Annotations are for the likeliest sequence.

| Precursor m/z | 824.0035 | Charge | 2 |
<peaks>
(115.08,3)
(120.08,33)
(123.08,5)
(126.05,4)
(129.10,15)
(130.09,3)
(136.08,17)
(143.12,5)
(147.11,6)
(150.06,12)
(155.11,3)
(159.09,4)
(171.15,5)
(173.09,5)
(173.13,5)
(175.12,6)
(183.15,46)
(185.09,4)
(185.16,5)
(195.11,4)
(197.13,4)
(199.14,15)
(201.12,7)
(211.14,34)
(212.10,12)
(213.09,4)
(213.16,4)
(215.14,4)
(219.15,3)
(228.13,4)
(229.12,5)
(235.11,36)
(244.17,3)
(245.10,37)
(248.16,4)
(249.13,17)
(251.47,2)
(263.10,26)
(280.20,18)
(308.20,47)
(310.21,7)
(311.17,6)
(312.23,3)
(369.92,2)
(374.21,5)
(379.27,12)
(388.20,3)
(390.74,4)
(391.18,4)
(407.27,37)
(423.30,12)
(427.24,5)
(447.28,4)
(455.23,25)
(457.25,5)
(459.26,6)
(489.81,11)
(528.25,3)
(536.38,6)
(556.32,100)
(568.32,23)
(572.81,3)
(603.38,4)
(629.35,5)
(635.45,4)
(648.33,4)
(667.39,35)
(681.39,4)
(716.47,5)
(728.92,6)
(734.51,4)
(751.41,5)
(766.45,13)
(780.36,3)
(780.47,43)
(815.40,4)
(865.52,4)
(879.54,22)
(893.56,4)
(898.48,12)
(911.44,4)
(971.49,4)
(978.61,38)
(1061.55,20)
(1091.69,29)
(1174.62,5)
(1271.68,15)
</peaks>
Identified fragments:
m/z 150.06: y1 +M
m/z 249.13: y2 +V
m/z 459.26: y4 +PI
m/z 199.14: b2 +VV
m/z 312.23: b3 +L
m/z 556.32: b5 +PM(ox)
m/z 766.45: b7 +PI
m/z 879.54: b8 +L
m/z 978.61: b9 +V
m/z 1091.69: b10 +L
m/z 171.15: a2
m/z 308.20: int LPP
m/z 310.21: int VLP
m/z 407.27: int VLPP
m/z 423.30: int PILV
m/z 455.23: int LPM(ox)P
m/z 457.25: int VLPM(ox)
m/z 536.38: int PILVL
m/z 568.32: int PM(ox)PIL
m/z 667.39: int PM(ox)PILV
Likeliest peptide: VVLPM(ox)PILVLPPIVM
Match confidence: 98%
Alternative assignments: n/a
PTMs: oxidation on M5
Chemical formula: C80H139N15O17S2
Precursor error: +0.6 ppm
Intensity explained: 43%
Bonds covered: 10 of 14
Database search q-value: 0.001
Specificity: one end was not made by the enzyme

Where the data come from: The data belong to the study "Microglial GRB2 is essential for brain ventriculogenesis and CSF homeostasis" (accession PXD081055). Sample: Mus musculus. Sample details: material: whole brain; genotype: wild type (Grb2 fl/fl control). enzyme=trypsin. Fragmentation by HCD; spectra measured on Q Exactive Plus.